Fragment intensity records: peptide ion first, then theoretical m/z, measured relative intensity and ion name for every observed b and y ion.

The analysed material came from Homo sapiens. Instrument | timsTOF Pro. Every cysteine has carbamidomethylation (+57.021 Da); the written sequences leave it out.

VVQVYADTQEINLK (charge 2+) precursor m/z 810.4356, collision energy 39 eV
327.203 81 b3
374.240 46 y3
426.271 100 b4
487.324 71 y4
589.334 86 b5
660.372 38 b6
744.425 61 y6
775.398 41 b7
845.473 55 y7
960.500 44 y8
1031.537 55 y9
1194.600 59 y10
1293.668 49 y11
1421.727 36 y12

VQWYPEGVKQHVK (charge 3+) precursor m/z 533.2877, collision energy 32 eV
383.240 100 y3
414.214 73 b3
511.293 82 y9²⁺
511.299 67 y4
592.825 94 y10²⁺
639.394 34 y5
738.462 44 y6
795.484 31 y7
924.526 63 y8
1021.579 48 y9
1184.642 46 y10

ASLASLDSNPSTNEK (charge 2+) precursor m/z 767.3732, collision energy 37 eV
343.198 87 b4
491.246 70 y4
658.341 100 b7
675.331 72 y6
789.374 92 y7
991.433 100 y9
1104.517 46 y10
1191.549 62 y11
1262.586 38 y12

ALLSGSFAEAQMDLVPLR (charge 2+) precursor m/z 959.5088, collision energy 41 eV
298.213 91 b3
385.245 84 b4
385.256 60 y3
484.324 62 y4
597.408 67 y5
712.435 44 y6
747.404 59 b8
843.476 39 y7
876.446 62 b9
947.483 62 b10
1042.571 50 y9
1171.614 56 y10
1206.582 100 b12
1242.651 8 y11
1533.773 44 y14